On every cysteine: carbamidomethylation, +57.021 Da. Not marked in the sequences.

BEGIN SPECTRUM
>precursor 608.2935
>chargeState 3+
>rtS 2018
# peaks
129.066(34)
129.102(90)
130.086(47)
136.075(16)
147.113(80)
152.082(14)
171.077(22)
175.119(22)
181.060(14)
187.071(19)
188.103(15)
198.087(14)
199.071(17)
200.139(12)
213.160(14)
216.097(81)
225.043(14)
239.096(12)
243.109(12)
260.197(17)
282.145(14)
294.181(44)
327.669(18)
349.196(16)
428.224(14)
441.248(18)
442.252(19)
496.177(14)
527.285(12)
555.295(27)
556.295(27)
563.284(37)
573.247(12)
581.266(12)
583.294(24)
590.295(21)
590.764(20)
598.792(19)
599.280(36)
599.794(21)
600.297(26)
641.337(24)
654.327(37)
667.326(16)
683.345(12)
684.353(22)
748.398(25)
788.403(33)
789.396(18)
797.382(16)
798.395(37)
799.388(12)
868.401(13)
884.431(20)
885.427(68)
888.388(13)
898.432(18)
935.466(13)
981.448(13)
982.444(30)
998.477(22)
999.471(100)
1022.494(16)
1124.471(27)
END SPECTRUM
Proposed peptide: RPSQNAM[Oxidation]SFFNVGHSK 99%
Mods: oxidation on M7; Chemical formula: C78H119N25O24S; Calculated mass: 1821.8581 Da; Precursor error: +0.3 ppm; Share of listed intensity explained: 28%; Bonds covered: 9 of 15; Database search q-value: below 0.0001; Taxon: Mus musculus; Residues whose order the peaks leave open: R1-N5, G13-S15
Peaks accounted for:
ion	m/z
y(1)+	147.113
y(4)+	428.224
y(5)+	527.285
y(6)+	641.337
y(7)+	788.403
y(8)+	935.466
y(9)+	1022.494
b(5)+	583.294
b(6)+	654.327
b(6)++	327.669
b(8)+	888.388
y(1)-H2O+	129.102
y(1)-NH3+	130.086
a(5)+	555.295

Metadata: The sample was sourced from Mus musculus. Sample conditions: strain: C57BL/6; material: jejunum enterocytes. Cleavage enzyme: trypsin. Fragmentation used: HCD.